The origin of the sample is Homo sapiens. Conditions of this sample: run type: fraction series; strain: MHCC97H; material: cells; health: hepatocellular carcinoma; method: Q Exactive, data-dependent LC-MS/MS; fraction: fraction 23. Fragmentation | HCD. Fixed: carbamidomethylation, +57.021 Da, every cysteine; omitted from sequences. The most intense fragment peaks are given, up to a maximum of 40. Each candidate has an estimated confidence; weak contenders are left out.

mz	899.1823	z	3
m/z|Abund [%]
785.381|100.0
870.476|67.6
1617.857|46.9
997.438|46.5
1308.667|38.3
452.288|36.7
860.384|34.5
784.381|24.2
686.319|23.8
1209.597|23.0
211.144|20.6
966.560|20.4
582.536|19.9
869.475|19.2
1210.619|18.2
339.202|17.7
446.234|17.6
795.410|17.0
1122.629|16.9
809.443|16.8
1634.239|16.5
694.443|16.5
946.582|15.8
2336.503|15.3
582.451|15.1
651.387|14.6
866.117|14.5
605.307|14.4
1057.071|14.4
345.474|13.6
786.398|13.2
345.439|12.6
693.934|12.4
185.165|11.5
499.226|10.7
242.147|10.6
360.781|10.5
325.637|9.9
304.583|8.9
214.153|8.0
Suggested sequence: LPIQLQALSLPLVVIVHGNQDNNAK with an M+1 precursor, 90%
Mods: none; Formula: C121H204N34O35; Bond coverage: 9 of 24; Protein: Signal transducer and activator of transcription 6 (STAT6, P42226); Position in protein: 399-423; Species: Homo sapiens; Precursor neutral mass: 2694.525 Da (M+1 peak); Residues the ladder does not order: L1-P2, I3-Q4, L5-L10, P11-V13, I15-V16, N19-D21, N22-K25
Fragment ions: 446.23 (y(4)) | 860.38 (y(8)) | 997.44 (y(9)) | 499.23 (y(9)++) | 1209.60 (y(11)) | 605.31 (y(11)++) | 1308.67 (y(12)) | 1617.86 (y(15)) | 809.44 (y(15)++) | 211.14 (b(2)) | 452.29 (b(4)) | 946.58 (b(18)++) | 1057.07 (y(20)-NH3++) | 339.20 (int(PIQ)) | 651.39 (int(PIQLQA))